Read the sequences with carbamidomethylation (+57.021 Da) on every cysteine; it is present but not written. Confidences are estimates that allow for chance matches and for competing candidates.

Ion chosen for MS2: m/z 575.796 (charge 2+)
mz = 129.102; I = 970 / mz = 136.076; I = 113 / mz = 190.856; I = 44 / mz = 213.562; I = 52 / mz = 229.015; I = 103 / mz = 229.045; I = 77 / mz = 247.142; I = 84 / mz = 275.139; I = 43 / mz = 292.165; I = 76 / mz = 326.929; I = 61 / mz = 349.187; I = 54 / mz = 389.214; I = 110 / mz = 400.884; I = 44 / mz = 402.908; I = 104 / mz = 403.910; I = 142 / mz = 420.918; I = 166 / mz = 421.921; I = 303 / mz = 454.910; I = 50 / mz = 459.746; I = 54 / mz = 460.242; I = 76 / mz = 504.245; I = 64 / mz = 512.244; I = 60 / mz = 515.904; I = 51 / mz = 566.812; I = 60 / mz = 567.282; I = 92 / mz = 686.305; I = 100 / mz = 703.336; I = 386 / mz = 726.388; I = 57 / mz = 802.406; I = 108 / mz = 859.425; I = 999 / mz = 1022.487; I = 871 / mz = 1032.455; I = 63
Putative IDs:
1) KYGVQADRVD | high
PTMs: none | Chemical formula: C49H79N15O17 | Measured neutral mass: 1149.577 Da | Residues the ladder does not order: Q5-A6, V9-D10
Marked peaks: 136.076: imm(Y), 275.139: b2-NH3, 292.165: b2, 349.187: b3, 389.214: y3, 459.746: b8++, 504.245: y4, 567.282: p-NH3++, 686.305: y6-NH3, 703.336: y6, 802.406: y7, 859.425: y8, 1022.487: y9

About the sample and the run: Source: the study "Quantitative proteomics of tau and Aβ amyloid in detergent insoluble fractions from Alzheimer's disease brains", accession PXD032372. The sample originates from Homo sapiens. Experimental condition: material: frontal cortex; clinical group: Alzheimer's disease. The digest was prepared with Lys-N. The measurements used Orbitrap Eclipse as the mass spectrometer and HCD for fragmentation.